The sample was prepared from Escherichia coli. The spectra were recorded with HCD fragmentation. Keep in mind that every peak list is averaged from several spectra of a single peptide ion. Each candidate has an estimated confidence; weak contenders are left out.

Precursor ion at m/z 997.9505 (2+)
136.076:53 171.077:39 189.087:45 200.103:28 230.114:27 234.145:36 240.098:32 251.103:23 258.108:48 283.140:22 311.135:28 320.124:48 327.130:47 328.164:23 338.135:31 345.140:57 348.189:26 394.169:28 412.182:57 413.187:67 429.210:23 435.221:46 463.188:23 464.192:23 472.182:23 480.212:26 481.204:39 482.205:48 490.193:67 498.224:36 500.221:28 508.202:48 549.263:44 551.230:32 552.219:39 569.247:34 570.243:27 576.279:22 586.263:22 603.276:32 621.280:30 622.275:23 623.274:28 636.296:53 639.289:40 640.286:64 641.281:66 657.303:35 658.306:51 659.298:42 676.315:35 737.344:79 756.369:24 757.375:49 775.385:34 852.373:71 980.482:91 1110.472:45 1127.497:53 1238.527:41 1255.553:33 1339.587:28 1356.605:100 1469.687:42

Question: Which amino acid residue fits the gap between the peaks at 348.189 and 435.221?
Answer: That is a gap of 87.032, so it matches serine (S) (residue mass 87.032).

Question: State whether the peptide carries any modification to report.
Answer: No, there is none to report.

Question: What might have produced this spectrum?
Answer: STSSYLTQQFDTSNSNSK
Confidence in the match: 99%

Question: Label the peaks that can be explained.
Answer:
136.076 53 imm Y
171.077 39 b2-H2O
189.087 45 b2
200.103 28 unknown
230.114 27 TQ internal
234.145 36 y2
240.098 32 unknown
251.103 23 SY internal
258.108 48 b3-H2O
283.140 22 unknown
311.135 28 unknown
320.124 48 SSY-H2O internal
327.130 47 unknown
328.164 23 unknown
338.135 31 SSY internal
345.140 57 b4-H2O
348.189 26 y3
394.169 28 unknown
412.182 57 unknown
413.187 67 unknown
429.210 23 unknown
435.221 46 y4
463.188 23 unknown
464.192 23 unknown
472.182 23 unknown
480.212 26 unknown
481.204 39 unknown
482.205 48 unknown
490.193 67 unknown
498.224 36 unknown
500.221 28 y9^2
508.202 48 b5-H2O
549.263 44 y5
551.230 32 unknown
552.219 39 unknown
569.247 34 unknown
570.243 27 unknown
576.279 22 unknown
586.263 22 unknown
603.276 32 unknown
621.280 30 unknown
622.275 23 unknown
623.274 28 unknown
636.296 53 y6
639.289 40 unknown
640.286 64 unknown
641.281 66 unknown
657.303 35 unknown
658.306 51 unknown
659.298 42 unknown
676.315 35 unknown
737.344 79 y7
756.369 24 unknown
757.375 49 unknown
775.385 34 unknown
852.373 71 y8
980.482 91 unknown
1110.472 45 y10-NH3
1127.497 53 y10
1238.527 41 y11-NH3
1255.553 33 y11
1339.587 28 y12-NH3
1356.605 100 y12
1469.687 42 y13

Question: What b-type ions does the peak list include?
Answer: b2.

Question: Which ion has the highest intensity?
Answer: What appears at m/z 1356.605 is y12, namely the last 12 residues (TQQFDTSNSNSK), charge 1+.

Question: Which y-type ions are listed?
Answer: y2, y3, y4, y5, y6, y7, y8, y9, y10, y11, y12 and y13.

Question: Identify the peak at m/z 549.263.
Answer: The peak at m/z 549.263 is assigned to y5, which represents the last 5 residues (NSNSK), charge 1+.